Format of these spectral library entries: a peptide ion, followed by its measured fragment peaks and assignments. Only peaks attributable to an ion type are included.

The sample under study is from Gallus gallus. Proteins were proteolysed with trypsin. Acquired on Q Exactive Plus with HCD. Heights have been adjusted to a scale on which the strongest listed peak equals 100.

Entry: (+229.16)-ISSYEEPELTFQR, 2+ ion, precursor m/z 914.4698
112.087 4 immonium R-NH3
120.080 13 immonium F
136.075 5 immonium Y
158.091 4 y1-NH3
175.118 33 y1
227.102 13 int EP
230.169 100 tag ion
276.133 6 int FQ
286.148 11 y2-NH3
303.176 5 y2
315.258 47 a1
340.186 9 int PEL
343.253 44 b1
430.284 19 b2
433.217 7 y3-NH3
450.242 6 y3
489.321 6 a3
517.315 16 b3
534.261 5 y4-NH3
551.291 7 y4
652.384 8 a4
664.374 25 y5
680.380 15 b4
781.427 8 a5
809.422 39 b5
873.441 6 y7-NH3
890.470 60 y7
905.459 26 precursor-H2O(2+)
910.472 10 a6
938.463 68 b6
1019.512 17 y8
1148.552 14 y9
1164.561 24 b8
1277.647 11 b9
1311.608 12 y10
1378.678 5 b10
1398.658 18 y11
1485.681 60 y12
1653.810 8 b12
Confidence: 99%